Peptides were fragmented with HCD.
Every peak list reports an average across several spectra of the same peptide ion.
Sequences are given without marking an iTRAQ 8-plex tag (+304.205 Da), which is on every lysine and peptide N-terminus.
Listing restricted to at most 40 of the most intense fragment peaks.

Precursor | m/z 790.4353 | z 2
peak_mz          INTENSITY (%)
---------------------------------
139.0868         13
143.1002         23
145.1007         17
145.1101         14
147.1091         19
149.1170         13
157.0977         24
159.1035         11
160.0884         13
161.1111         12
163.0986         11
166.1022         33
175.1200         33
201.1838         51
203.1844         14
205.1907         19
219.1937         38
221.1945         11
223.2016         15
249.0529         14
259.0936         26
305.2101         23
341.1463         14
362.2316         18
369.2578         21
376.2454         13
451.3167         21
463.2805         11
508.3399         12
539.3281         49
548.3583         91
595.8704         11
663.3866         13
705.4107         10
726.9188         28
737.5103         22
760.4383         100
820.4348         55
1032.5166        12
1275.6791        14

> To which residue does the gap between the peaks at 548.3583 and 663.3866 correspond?
The observed gap, 115.0283, agrees with the residue mass of asparagine (N) with deamidation, 115.0269.

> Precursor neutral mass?
First m/z − 1.00728, then × 2: 1578.856 Da.

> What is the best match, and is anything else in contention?
GTLEDPN(deam)LFIR
Estimated probability: 99%
Other contenders: none

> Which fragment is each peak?
175.1200: y1; 305.2101: cleaved tag; 362.2316: b1; 463.2805: b2; 548.3583: y4; 663.3866: y5; 705.4107: b4; 760.4383: y6; 820.4348: b5; 1032.5166: b7

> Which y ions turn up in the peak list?
y1, y4, y5 and y6.